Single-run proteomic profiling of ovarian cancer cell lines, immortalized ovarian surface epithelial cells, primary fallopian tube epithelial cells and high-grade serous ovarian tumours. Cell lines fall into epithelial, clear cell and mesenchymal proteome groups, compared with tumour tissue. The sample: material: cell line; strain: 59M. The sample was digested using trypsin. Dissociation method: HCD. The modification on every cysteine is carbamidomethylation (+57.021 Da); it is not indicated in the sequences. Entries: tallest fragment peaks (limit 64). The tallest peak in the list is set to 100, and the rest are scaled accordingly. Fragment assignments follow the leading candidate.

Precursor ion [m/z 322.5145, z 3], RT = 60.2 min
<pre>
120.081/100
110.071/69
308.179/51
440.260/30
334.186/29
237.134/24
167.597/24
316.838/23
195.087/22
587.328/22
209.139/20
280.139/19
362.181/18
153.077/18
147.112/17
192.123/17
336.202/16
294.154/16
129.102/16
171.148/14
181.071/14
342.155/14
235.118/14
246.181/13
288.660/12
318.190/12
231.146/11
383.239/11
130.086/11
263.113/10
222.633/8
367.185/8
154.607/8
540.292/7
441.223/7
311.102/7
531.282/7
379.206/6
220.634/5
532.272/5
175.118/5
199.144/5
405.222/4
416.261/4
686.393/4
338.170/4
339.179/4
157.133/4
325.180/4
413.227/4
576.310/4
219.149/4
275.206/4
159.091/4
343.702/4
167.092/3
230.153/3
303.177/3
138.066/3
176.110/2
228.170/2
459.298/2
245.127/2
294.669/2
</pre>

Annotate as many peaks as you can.
immonium H (110.071), immonium F (120.081), y1-H2O (129.102), y1-NH3 (130.086), y1 (147.112), a1 (153.077), int(GH-CO) (167.092), int(VV-CO) (171.148), b1 (181.071), y3(2+) (192.123), int(GH) (195.087), int(VV) (199.144), int(HV-CO) (209.139), y4(2+) (220.634), y2-H2O (228.170), int(HV) (237.134), y2 (246.181), b2 (280.139), int(GHV) (294.154), precursor-NH3(3+) (316.838), int(FGH) (342.155), y6(2+) (343.702), b3 (379.206), y3 (383.239), y4 (440.260), int(VFGH) (441.223), y5 (587.328), y6 (686.393)

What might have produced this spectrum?
- (carb)-HVVFGHVK, 99%